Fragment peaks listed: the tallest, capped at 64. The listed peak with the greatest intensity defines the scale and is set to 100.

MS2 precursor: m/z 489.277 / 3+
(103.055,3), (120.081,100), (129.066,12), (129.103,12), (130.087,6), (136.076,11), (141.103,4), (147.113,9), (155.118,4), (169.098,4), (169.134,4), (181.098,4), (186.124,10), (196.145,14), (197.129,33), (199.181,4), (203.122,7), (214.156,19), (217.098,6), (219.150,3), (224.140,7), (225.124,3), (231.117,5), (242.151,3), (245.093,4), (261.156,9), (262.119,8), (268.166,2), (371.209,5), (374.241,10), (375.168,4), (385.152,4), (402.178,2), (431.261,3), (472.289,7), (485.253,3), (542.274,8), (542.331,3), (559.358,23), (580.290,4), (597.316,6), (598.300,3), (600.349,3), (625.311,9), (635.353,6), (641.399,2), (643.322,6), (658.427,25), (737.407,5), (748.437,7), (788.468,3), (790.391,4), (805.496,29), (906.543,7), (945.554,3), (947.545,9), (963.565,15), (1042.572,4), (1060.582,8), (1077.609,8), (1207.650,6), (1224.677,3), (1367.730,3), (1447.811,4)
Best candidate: QIFNGTFVK(+57.02)LNK, favoured, 75%
Measured neutral mass: 1464.809 Da
Fragment matches:
m/z 147.113: y1
m/z 261.156: y2
m/z 374.241: y3
m/z 559.358: y4
m/z 658.427: y5
m/z 805.496: y6
m/z 906.543: y7
m/z 963.565: y8
m/z 1077.609: y9
m/z 1224.677: y10
m/z 242.151: b2
m/z 129.103: y1-H2O
m/z 130.087: y1-NH3
m/z 542.331: y4-NH3
m/z 641.399: y5-NH3
m/z 788.468: y6-NH3
m/z 945.554: y8-H2O
m/z 1060.582: y9-NH3
m/z 1207.650: y10-NH3
m/z 224.140: b2-H2O
m/z 225.124: b2-NH3
m/z 371.209: b3-H2O
m/z 485.253: b4-H2O
m/z 542.274: b5-H2O
m/z 643.322: b6-H2O
m/z 790.391: b7-H2O
m/z 214.156: a2
m/z 262.119: int. FN
m/z 120.081: immonium F

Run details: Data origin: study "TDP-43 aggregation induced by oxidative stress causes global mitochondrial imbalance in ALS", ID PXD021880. Organism(s): Mus musculus. Digested with trypsin. For these measurements the instrument was Q Exactive HF. Note that fragments of known charge are reported as if singly charged.